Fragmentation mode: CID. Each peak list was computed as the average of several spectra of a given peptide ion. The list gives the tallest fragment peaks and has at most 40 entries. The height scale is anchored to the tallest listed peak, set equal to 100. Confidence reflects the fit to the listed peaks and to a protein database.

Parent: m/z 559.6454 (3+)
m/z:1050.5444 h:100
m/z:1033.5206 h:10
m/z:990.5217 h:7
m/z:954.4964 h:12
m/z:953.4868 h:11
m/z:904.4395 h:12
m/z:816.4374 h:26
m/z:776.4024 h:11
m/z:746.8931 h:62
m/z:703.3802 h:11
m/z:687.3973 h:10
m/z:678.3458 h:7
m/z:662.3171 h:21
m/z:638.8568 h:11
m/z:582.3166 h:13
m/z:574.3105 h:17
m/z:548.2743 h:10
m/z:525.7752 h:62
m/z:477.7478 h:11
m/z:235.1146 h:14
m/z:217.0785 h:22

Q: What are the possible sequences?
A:
1. AISELIPHEIANIEK (99%)

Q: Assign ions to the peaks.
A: y(9) 1050.5444 | y(9)(2+) 525.7752 | y(13)(2+) 746.8931 | y(7) 816.4374 | int. SE 217.0785 | int. PHEIAN 662.3171 | y(5) 574.3105 | int. PH 235.1146 | y(10)(2+) 582.3166 | y(8) M+1 954.4964 | y(12)(2+) 703.3802 | y(8) 953.4868 | y(11)(2+) 638.8568 | y(9)-NH3 1033.5206 | int. PHEIA 548.2743 | y(6) 687.3973 | b(9) 990.5217

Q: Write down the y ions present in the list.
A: y5, y6, y7, y8, y9, y10, y11, y12 and y13.